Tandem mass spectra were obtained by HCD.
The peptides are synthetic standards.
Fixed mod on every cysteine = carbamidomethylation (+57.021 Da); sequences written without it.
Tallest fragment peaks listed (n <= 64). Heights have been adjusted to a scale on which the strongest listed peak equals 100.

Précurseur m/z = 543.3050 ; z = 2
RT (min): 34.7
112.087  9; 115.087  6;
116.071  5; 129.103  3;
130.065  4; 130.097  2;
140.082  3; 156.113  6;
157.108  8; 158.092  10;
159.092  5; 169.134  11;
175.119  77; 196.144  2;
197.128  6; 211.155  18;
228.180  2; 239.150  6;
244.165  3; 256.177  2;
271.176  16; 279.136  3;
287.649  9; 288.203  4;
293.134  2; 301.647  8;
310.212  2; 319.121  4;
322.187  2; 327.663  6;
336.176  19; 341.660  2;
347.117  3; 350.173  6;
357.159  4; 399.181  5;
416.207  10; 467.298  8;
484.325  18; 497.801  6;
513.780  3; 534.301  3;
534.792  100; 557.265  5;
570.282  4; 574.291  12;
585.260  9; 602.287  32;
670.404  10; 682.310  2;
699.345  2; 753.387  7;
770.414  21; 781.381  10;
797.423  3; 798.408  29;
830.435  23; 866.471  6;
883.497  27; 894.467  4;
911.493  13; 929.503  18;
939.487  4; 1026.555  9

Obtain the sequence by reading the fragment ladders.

The precursor m/z of 543.3050 at charge 2+ translates to a neutral mass of 1084.595 Da.

y series (read from the C-terminus; start 19.018, water plus a proton):
y1 175.119: +156.101 = R
y2 288.203: +113.084 = L/I
y4 484.325: +196.122 = possibly P + V (order not shown)
y5 670.404: +186.079 = W
y6 830.435: +160.031 = C(+57.02)
y7 929.503: +99.068 = V
The last y ion falls 156.10 short of MH+, which corresponds to R

b series read N-terminus first; origin at a proton (1.007):
b2 256.177: +255.170 = possibly R + V (order not shown)
b3 416.207: +160.030 = C(+57.02)
b4 602.287: +186.080 = W
b5 699.345: +97.058 = P
b6 798.408: +99.063 = V
b7 911.493: +113.085 = L/I
Whole peptide (MH+, less water) minus the last b ion: 156.10 = R

Result: RVCWPVLR, 1084.596 Da (calculated). Note that the steps do not separate L from I.

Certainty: 0.99
Fragment annotation: y1 (175.12), y2 (288.20), y4 (484.33), y5 (670.40), y6 (830.44), y7 (929.50), b2 (256.18), b3 (416.21), b4 (602.29), b4 2+ (301.65), b5 (699.35), b5 2+ (350.17), b6 (798.41), b7 (911.49), y1-H2O (157.11), y1-NH3 (158.09), y2-NH3 (271.18), y4-NH3 (467.30), b2-NH3 (239.15), b3-NH3 (399.18), b4-NH3 (585.26), b4-NH3 2+ (293.13), b5-NH3 (682.31), b5-NH3 2+ (341.66), b6-NH3 (781.38), b7-NH3 (894.47), a2 (228.18), a4 (574.29), a6 (770.41), a7 (883.50), prec-H2O 2+ (534.30), prec-NH3 2+ (534.79), internal-PV-CO (169.13), internal-PV (197.13), internal-PVL (310.21), internal-CW-CO (319.12), internal-CW (347.12), imm. R-NH3 (112.09), imm. W (159.09)